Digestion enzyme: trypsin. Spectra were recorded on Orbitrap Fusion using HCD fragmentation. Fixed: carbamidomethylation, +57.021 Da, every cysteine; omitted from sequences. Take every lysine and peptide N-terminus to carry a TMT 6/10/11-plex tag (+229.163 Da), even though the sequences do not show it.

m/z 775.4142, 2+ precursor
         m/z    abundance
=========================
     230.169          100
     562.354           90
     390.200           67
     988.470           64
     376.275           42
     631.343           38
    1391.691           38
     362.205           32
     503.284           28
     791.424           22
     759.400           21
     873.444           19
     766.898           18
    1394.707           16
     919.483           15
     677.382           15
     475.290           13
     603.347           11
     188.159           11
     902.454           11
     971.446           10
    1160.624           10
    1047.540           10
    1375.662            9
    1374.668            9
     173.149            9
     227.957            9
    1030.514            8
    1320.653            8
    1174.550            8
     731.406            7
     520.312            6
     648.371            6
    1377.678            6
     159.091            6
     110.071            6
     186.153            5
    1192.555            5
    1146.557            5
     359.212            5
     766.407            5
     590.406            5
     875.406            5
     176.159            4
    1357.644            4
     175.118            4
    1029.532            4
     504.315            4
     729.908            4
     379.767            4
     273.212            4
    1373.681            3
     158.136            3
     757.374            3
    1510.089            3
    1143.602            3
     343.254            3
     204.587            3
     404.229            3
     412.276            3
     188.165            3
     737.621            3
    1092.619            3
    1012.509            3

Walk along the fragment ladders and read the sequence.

Precursor at m/z 775.4142 and 2+, hence neutral mass 1548.814 Da.

From the C-terminus, the y series, with water plus one proton (19.018) as its origin:
y1 376.275: +357.257 = K(+229.16)
y2 562.354: +186.079 = W
y3 677.382: +115.028 = D
y4 791.424: +114.042 = N
y5 919.483: +128.059 = Q
y6 1047.540: +128.057 = Q
y7 1160.624: +113.084 = L/I
Beyond the last y ion, up to the whole peptide (MH+): 389.20 = C(+57.02) with the terminal +229.16

b series, N-terminal residue first, counted from a proton (1.007):
b1 390.200: +389.193 = C(+57.02) with the terminal +229.16
b2 503.284: +113.084 = L/I
b3 631.343: +128.059 = Q
b4 759.400: +128.057 = Q
b5 873.444: +114.044 = N
b6 988.470: +115.026 = D
b7 1174.550: +186.080 = W
What is left from the last b ion to MH+ less water: 357.26 = K(+229.16)

This spectrum was matched to CLQQNDWK, which has a computed mass of 1548.812 Da. The steps do not tell L from I, so the letters chosen there are not shown by the ladders.

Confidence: 0.99
Identified fragments:
m/z 376.275: y1
m/z 562.354: y2
m/z 677.382: y3
m/z 791.424: y4
m/z 919.483: y5
m/z 1047.540: y6
m/z 1160.624: y7
m/z 390.200: b1
m/z 503.284: b2
m/z 631.343: b3
m/z 759.400: b4
m/z 873.444: b5
m/z 988.470: b6
m/z 1174.550: b7
m/z 902.454: y5-NH3
m/z 1029.532: y6-H2O
m/z 1030.514: y6-NH3
m/z 1143.602: y7-NH3
m/z 971.446: b6-NH3
m/z 362.205: a1
m/z 475.290: a2
m/z 603.347: a3
m/z 731.406: a4
m/z 1146.557: a7
m/z 766.407: p-H2O²⁺
m/z 766.898: p-NH3²⁺
m/z 159.091: Imm-W
m/z 230.169: cleaved tag